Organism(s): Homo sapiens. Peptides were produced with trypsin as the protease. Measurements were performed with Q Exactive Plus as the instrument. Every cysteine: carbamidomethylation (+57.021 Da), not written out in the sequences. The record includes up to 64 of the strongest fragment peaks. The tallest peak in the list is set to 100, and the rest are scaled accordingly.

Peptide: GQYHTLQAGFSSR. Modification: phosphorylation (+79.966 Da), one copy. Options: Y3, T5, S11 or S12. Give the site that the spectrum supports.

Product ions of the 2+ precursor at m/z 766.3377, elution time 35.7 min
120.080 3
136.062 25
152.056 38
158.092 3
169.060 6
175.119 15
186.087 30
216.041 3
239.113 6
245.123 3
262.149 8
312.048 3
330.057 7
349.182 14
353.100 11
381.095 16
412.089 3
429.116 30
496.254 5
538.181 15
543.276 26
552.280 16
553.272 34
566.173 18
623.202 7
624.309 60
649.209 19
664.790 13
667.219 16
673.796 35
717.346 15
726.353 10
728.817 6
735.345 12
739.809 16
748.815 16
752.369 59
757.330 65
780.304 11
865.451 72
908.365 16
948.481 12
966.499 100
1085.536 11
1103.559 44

Modification site Y3, peptide GQY(+79.97)HTLQAGFSSR. The modification must be on Y3, not on T5, to fit b3 at 429.116, y9 at 966.499 and y10 at 1103.559. The observation of y6 at 624.309, y8 at 865.451 and y9 at 966.499 is consistent with Y3 and inconsistent with S11. Ion evidence (y6 at 624.309, y8 at 865.451 and y9 at 966.499) fits Y3, not S12.

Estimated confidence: 99%
Interpreted peaks:
175.119  y1
262.149  y2
349.182  y3
496.254  y4
553.272  y5
624.309  y6
752.369  y7
865.451  y8
966.499  y9
1103.559  y10
552.280  y10(2+)
673.796  y11(2+)
186.087  b2
429.116  b3
566.173  b4
667.219  b5
780.304  b6
908.365  b7
245.123  y2-17
735.345  y7-17
948.481  y9-18
543.276  y10-18(2+)
664.790  y11-18(2+)
728.817  y12-18(2+)
169.060  b2-17
412.089  b3-17
649.209  b5-18
158.092  a2
538.181  a4
717.346  p-98(2+)
757.330  p-18(2+)
239.113  internal-HT
353.100  internal-Y(+79.97)H-28
381.095  internal-Y(+79.97)H
120.080  imm(F)
216.041  imm(Y(ph))